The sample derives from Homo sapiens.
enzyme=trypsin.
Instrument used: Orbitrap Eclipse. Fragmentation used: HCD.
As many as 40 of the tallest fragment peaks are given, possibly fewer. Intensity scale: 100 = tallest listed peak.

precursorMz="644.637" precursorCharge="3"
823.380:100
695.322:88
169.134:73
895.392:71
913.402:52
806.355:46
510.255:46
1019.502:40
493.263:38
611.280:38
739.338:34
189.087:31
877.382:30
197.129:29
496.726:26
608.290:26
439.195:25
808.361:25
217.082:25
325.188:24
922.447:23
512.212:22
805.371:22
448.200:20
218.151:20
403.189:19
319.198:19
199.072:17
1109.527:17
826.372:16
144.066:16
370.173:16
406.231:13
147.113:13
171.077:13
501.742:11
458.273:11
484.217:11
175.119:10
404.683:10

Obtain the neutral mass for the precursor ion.
In daltons, 1930.889, from (m/z − 1.00728) × 3.

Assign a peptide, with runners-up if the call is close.
DTASHVQSSPVQSDSSTAK [high, 99%]

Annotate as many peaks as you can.
147.113 y1; 169.134 int. PV-CO; 189.087 a2; 197.129 int. PV; 199.072 b2-H2O; 217.082 b2; 218.151 y2; 319.198 y3; 325.188 int. PVQ; 370.173 b7^2; 403.189 y8-H2O^2; 404.683 b8-H2O^2; 406.231 y4; 448.200 b9-H2O^2; 484.217 a5; 493.263 y5; 496.726 b10-H2O^2; 501.742 y10-NH3^2; 510.255 y10^2; 512.212 b5; 608.290 y6; 611.280 b6; 695.322 y7; 739.338 b7; 805.371 y8-H2O; 806.355 y8-NH3; 808.361 b8-H2O; 823.380 y8; 826.372 b8; 895.392 b9-H2O; 913.402 b9; 922.447 y9; 1019.502 y10; 1109.527 b11

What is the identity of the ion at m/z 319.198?
Ion y3 is the peak at m/z 319.198: the last 3 residues (TAK), charge 1+.

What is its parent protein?
Filaggrin (FLG, P20930), residues 3908 to 3926.

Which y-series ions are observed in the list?
y1, y2, y3, y4, y5, y6, y7, y8, y9 and y10.